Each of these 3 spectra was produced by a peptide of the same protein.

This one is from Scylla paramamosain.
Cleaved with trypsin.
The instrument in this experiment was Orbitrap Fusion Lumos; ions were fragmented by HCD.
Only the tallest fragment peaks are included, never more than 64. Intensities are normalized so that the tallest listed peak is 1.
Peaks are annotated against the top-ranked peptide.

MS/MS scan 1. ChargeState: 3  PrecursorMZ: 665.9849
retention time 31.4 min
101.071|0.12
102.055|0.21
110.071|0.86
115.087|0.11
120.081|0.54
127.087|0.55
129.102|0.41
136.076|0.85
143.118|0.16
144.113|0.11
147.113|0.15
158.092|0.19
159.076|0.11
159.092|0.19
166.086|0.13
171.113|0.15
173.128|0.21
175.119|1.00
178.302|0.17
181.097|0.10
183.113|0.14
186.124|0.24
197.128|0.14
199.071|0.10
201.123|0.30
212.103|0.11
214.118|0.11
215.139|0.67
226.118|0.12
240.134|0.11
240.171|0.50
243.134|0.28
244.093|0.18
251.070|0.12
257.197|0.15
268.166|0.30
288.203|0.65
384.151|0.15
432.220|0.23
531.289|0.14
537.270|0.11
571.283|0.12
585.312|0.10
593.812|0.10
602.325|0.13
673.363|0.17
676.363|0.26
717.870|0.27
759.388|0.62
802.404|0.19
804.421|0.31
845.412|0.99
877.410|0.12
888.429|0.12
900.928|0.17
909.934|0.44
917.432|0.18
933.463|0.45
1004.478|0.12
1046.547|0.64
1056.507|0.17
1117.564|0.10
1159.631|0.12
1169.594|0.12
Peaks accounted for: 102.06 -> immonium E, 120.08 -> immonium F, 158.09 -> y1-NH3, 175.12 -> y1, 181.10 -> y3²⁺, 215.14 -> a2, 243.13 -> b2, 432.22 -> y4, 531.29 -> y5, 537.27 -> y10²⁺, 593.81 -> y11²⁺, 602.33 -> y6, 673.36 -> y7, 717.87 -> y13²⁺, 802.40 -> y8, 845.41 -> y16-CH4SO²⁺, 877.41 -> y16²⁺, 917.43 -> y9, 1056.51 -> y10-NH3, 1169.59 -> y11-NH3
What it could be:
* LEGDM[Oxidation]TFIRDEAAVAGER - 99%

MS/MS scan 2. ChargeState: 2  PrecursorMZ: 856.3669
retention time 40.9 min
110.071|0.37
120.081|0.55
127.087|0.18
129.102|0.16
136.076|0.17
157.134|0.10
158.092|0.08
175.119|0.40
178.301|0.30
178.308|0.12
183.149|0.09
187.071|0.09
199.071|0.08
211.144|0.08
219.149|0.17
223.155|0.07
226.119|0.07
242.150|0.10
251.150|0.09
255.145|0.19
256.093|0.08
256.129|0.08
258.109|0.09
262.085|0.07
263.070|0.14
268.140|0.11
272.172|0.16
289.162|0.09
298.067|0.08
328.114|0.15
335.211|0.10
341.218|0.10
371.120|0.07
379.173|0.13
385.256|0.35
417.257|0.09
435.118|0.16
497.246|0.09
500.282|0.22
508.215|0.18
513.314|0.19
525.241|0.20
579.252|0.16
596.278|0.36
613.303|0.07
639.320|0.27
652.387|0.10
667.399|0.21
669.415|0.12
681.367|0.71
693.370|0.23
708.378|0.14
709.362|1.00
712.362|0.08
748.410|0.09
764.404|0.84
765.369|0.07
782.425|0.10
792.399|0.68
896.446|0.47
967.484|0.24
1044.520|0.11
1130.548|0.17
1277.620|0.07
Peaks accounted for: 120.08 -> immonium F, 136.08 -> immonium Y, 158.09 -> y1-NH3, 175.12 -> y1, 199.07 -> b2-CH4SO, 255.15 -> y2-NH3, 256.09 -> b3-CH4SO, 256.13 -> internal APS, 263.07 -> b2, 272.17 -> y2, 328.11 -> internal PDD, 371.12 -> b4-CH4SO, 385.26 -> y3, 435.12 -> b4, 500.28 -> y4, 712.36 -> y6, 896.45 -> y8, 967.48 -> y9, 1130.55 -> y10, 1277.62 -> y11
What it could be:
* M[Oxidation]DGDFYAPSPDDLPR - 99%

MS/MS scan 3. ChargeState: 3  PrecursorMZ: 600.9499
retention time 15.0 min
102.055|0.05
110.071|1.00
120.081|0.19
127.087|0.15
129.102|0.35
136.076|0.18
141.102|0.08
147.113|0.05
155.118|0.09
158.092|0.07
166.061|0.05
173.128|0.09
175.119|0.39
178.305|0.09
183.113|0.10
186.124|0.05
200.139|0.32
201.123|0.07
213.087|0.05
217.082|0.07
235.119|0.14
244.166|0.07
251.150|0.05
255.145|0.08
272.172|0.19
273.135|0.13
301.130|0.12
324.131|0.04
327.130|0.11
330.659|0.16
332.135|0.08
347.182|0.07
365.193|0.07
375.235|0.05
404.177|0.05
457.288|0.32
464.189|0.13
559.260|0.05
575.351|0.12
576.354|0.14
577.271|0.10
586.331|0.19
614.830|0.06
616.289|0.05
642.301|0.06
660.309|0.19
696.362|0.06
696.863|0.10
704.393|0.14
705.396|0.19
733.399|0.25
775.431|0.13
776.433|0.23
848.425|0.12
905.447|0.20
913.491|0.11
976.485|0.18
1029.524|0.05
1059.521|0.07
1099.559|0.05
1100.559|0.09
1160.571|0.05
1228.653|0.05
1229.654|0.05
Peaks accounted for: 102.06 -> immonium E, 110.07 -> immonium H, 120.08 -> immonium F, 158.09 -> y1-NH3, 175.12 -> y1, 186.12 -> internal GK, 213.09 -> internal PD, 235.12 -> b2, 255.15 -> y2-NH3, 272.17 -> y2, 327.13 -> internal PDN, 330.66 -> b6-H2O²⁺, 332.14 -> b3-H2O, 404.18 -> b7-H2O²⁺, 457.29 -> y4, 464.19 -> b4, 559.26 -> b5-H2O, 577.27 -> b5, 586.33 -> y5, 660.31 -> b6-H2O, 733.40 -> y6, 848.43 -> y7, 905.45 -> y8, 976.49 -> y9, 1059.52 -> y10-CH4SO, 1160.57 -> y11-CH4SO
What it could be:
* HPDNLTM[Oxidation]AGDFEGKPR - 99%

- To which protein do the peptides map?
  Titin-like (O3P69_009309, A0AAW0TA07).